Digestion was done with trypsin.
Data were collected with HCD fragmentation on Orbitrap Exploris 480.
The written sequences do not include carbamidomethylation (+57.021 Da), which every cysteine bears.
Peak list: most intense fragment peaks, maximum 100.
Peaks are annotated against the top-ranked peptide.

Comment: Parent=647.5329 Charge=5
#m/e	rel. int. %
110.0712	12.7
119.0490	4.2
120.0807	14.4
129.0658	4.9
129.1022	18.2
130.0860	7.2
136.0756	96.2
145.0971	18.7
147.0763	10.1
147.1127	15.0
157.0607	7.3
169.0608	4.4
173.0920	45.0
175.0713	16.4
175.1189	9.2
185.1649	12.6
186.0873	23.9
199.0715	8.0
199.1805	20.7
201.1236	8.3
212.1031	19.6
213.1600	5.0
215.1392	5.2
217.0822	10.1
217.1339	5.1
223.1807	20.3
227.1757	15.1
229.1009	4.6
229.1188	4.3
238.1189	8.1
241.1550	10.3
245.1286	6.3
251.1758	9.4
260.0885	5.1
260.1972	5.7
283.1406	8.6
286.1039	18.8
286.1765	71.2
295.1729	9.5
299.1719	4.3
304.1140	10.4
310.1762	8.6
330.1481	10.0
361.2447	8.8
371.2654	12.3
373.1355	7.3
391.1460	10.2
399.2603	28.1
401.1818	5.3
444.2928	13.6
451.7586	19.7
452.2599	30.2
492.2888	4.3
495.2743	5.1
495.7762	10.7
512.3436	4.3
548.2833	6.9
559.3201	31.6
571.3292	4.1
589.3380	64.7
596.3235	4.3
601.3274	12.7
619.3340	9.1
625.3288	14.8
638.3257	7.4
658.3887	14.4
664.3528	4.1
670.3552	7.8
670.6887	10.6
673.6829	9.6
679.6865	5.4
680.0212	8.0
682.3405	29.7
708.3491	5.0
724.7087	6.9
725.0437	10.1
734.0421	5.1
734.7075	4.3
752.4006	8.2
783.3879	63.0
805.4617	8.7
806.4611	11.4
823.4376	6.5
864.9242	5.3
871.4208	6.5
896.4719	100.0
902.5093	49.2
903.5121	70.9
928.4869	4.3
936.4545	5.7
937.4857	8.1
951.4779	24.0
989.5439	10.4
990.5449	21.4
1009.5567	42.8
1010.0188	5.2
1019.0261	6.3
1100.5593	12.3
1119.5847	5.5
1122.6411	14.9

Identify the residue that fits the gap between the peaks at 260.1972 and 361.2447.
For a gap of 101.0475, the match is threonine (T), with residue mass 101.0477.

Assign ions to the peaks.
147.1127	y1
260.1972	y2
361.2447	y3
492.2888	y4
589.3380	y5
295.1729	y5(2+)
752.4006	y6
823.4376	y7
937.4857	y8
186.0873	b2
299.1719	b3
596.3235	b16(3+)
625.3288	b17(3+)
1019.0261	b18(2+)
679.6865	b18(3+)
1100.5593	b19(2+)
734.0421	b19(3+)
129.1022	y1-H2O
130.0860	y1-NH3
571.3292	y5-H2O
169.0608	b2-NH3
928.4869	b17-H2O(2+)
1010.0188	b18-H2O(2+)
283.1406	internal PNA
330.1481	internal PMT
110.0712	immonium H
136.0756	immonium Y
680.0212	b18(3+) iso1

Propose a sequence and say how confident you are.
ANLPYHVIHIHPVSHASYYPNAYPMTLK [99%]